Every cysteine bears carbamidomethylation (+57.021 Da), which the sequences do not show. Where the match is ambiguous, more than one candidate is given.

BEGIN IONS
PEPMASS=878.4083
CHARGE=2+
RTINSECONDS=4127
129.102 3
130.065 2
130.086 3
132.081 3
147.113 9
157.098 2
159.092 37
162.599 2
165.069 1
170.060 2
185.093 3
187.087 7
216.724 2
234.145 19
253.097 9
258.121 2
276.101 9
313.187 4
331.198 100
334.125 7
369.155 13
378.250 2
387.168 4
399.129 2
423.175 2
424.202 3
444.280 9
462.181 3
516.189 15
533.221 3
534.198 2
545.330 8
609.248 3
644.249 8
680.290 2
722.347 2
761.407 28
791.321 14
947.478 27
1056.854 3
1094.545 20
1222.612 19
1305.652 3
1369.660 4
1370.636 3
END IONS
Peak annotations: [(331.198, "y3"), (159.092, "W immonium"), (761.407, "y7"), (947.478, "y8"), (1094.545, "y9"), (234.145, "y2"), (1222.612, "y10"), (516.189, "b4-H2O"), (791.321, "b6-H2O"), (369.155, "b3-H2O"), (147.113, "y1"), (444.280, "y4"), (276.101, "internal M(ox)Q"), (644.249, "b5-H2O"), (545.330, "y5"), (334.125, "internal WM(ox)"), (313.187, "y3-H2O"), (387.168, "b3"), (1369.660, "y11"), (462.181, "internal WM(ox)Q"), (609.248, "internal WM(ox)QF"), (1305.652, "y11-CH4SO"), (130.086, "y1-NH3"), (129.102, "y1-H2O"), (185.093, "internal PS"), (533.221, "internal AWM(ox)Q"), (534.198, "b4"), (258.121, "internal AW"), (157.098, "internal PS-CO")]
Assignment: EAWM(ox)QFWSETLPSK
Conf.: confident
Formula: C81H114N18O24S
Monoisotopic mass: 1754.7974 Da
Error: +2.6 ppm
Intensity explained: 89%
Cleavages seen: 10 of 13
Source protein: Carboxylesterase 3 (CES3, Q6UWW8)
Taxon: Homo sapiens
Order not fixed by the main ion series: E1-W3, S8-E9

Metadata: The sample was sourced from Homo sapiens. The protein sample was treated with trypsin for digestion. Fragmentation = HCD.